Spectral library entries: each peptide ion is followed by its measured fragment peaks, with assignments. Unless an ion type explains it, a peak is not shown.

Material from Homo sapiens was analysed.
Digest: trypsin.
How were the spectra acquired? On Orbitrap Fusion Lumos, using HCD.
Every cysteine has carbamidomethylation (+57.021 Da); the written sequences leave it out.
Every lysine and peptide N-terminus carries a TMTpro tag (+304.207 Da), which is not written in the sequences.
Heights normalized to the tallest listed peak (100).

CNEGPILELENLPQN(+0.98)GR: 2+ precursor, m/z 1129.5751
Mz 158.092 Int 3 y1-NH3
Mz 175.119 Int 8 y1
Mz 215.114 Int 2 y2-NH3
Mz 226.119 Int 3 int PQ
Mz 232.140 Int 100 y2
Mz 243.134 Int 2 int LE
Mz 305.214 Int 6 tag ion
Mz 329.157 Int 5 y3-H2O
Mz 330.141 Int 3 y3-NH3
Mz 347.167 Int 18 y3
Mz 437.251 Int 5 a1
Mz 465.246 Int 13 b1
Mz 475.226 Int 2 y4
Mz 551.294 Int 3 a2
Mz 555.252 Int 9 y5-NH3
Mz 572.278 Int 38 y5
Mz 579.288 Int 12 b2
Mz 668.334 Int 2 y6-NH3
Mz 680.336 Int 6 a3
Mz 685.362 Int 8 y6
Mz 708.331 Int 26 b3
Mz 765.352 Int 21 b4
Mz 782.379 Int 2 y7-NH3
Mz 799.405 Int 16 y7
Mz 862.405 Int 3 b5
Mz 928.448 Int 8 y8
Mz 947.493 Int 10 a6
Mz 975.488 Int 20 b6
Mz 1041.531 Int 15 y9
Mz 1060.576 Int 4 a7
Mz 1088.572 Int 16 b7
Mz 1120.568 Int 7 prec-H2O++
Mz 1121.061 Int 23 prec-NH3++
Mz 1170.572 Int 11 y10
Mz 1189.619 Int 2 a8
Mz 1200.587 Int 2 b8-NH3
Mz 1217.614 Int 21 b8
Mz 1283.657 Int 11 y11
Mz 1330.697 Int 10 b9
Mz 1396.746 Int 2 y12
Mz 1459.740 Int 11 b10
Mz 1476.774 Int 2 y13-NH3
Mz 1493.793 Int 16 y13
Mz 1545.787 Int 2 a11
Mz 1550.814 Int 32 y14
Mz 1556.763 Int 4 b11-NH3
Mz 1573.784 Int 16 b11
Mz 1658.867 Int 3 a12
Mz 1661.844 Int 4 y15-H2O
Mz 1668.855 Int 2 b12-H2O
Mz 1669.843 Int 3 b12-NH3
Mz 1679.854 Int 7 y15
Mz 1686.866 Int 19 b12
Mz 1776.874 Int 2 y16-NH3
Mz 1793.896 Int 8 y16
Mz 1911.973 Int 2 b14
Reliability: firm, 99%

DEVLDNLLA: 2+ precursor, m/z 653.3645
Mz 199.180 Int 2 int LL-CO
Mz 200.139 Int 3 int NL-CO
Mz 202.082 Int 1 int DN-CO
Mz 203.139 Int 11 y2
Mz 227.175 Int 2 int LL
Mz 228.134 Int 1 int NL
Mz 229.118 Int 13 int EV
Mz 230.077 Int 10 int DN
Mz 305.214 Int 3 tag ion
Mz 328.187 Int 1 int VLD
Mz 343.161 Int 11 int LDN
Mz 420.242 Int 7 b1
Mz 456.246 Int 1 int LDNL
Mz 521.289 Int 2 a2
Mz 549.284 Int 32 b2
Mz 620.358 Int 6 a3
Mz 630.342 Int 5 b3-H2O
Mz 648.353 Int 100 b3
Mz 733.441 Int 2 a4
Mz 743.426 Int 2 b4-H2O
Mz 761.437 Int 35 b4
Mz 876.463 Int 68 b5
Mz 962.511 Int 12 a6
Mz 972.495 Int 3 b6-H2O
Mz 973.482 Int 3 b6-NH3
Mz 990.506 Int 90 b6
Mz 1075.596 Int 4 a7
Mz 1103.590 Int 10 b7
Reliability: firm, 99%